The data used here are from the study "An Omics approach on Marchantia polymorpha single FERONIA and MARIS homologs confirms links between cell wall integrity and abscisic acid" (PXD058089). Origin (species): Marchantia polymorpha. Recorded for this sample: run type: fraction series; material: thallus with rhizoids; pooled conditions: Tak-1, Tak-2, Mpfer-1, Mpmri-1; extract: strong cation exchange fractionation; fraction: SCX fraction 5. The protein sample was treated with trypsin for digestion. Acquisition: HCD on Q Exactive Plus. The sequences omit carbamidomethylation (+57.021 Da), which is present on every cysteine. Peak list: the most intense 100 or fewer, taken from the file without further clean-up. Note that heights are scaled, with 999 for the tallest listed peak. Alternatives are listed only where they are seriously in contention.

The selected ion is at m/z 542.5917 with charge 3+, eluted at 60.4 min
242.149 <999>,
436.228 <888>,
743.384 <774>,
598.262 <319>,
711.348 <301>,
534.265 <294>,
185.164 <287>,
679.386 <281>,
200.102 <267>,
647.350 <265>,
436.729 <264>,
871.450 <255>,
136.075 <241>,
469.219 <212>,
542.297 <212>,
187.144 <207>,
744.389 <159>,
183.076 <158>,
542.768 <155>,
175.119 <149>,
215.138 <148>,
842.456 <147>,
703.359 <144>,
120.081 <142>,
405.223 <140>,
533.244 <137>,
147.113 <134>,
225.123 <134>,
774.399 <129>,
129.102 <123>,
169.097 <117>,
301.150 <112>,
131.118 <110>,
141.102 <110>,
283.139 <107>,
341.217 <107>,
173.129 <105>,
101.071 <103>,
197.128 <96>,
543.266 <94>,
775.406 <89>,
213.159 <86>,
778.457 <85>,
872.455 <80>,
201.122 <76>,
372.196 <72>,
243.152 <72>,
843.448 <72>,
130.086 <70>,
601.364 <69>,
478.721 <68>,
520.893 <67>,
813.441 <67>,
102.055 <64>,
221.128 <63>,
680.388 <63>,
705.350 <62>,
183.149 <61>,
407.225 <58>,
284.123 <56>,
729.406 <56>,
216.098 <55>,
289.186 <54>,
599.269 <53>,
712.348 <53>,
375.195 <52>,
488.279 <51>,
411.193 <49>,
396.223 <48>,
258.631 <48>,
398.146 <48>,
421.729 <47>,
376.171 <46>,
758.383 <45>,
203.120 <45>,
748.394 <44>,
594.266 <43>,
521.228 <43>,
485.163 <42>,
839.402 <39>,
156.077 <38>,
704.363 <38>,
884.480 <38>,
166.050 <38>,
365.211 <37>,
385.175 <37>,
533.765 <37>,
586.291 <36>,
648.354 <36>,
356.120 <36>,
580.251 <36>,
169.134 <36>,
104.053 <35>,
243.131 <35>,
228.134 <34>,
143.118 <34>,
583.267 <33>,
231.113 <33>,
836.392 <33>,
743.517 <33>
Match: AQTLGDNSQLEFM(ox)R
P(correct): 99%
Also possible: none in contention
Calculated monoisotopic mass: 1624.7515 Da
Cleavages seen: 8 of 13
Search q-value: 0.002
Order taken from the database: A1-Q2, L4-D6, N7-S8, F12-M13
Ion assignments:
y4	598.262
y5	711.348
y4-64	534.265
b2	200.102
y5-64	647.350
y3	469.219
b2-17	183.076
y1	175.119
immonium F	120.081
y3-64	405.223
b3	301.150
b3-18	283.139
immonium Q	101.071
y6-64	775.406
immonium E	102.055
b3-17	284.123
y4 M+1	599.269
y5 M+1	712.348
y6-18(2+)	411.193
b4-18	396.223
y6	839.402
b6	586.291
y5-64 M+1	648.354
y4-18	580.251
immonium M	104.053